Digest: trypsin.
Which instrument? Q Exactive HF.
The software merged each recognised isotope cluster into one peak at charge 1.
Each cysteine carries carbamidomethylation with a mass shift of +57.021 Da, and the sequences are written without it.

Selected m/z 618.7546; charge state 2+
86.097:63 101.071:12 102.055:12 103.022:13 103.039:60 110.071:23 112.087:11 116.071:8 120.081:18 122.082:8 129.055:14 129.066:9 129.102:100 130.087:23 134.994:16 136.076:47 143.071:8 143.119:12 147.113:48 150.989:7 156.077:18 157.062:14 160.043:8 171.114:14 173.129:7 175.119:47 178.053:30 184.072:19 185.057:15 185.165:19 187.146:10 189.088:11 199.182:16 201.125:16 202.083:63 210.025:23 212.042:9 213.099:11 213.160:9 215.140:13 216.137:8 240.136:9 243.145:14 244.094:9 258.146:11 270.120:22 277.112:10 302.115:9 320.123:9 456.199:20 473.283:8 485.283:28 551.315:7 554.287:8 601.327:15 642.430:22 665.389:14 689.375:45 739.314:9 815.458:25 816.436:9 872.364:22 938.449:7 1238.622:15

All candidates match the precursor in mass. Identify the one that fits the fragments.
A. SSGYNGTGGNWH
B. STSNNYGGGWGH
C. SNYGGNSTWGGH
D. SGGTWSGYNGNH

Answer: C
Series b and y, matched ions: 2 for A, 4 for B, 6 for C and 3 for D.

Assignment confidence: secure, 99%
Fragment matches: 110.071 = imm(H); 136.076 = imm(Y); 156.077 = y1; 184.072 = b2-H2O; 185.057 = b2-NH3; 202.083 = b2; 213.099 = y2; 270.120 = y3; 456.199 = y4; 872.364 = y9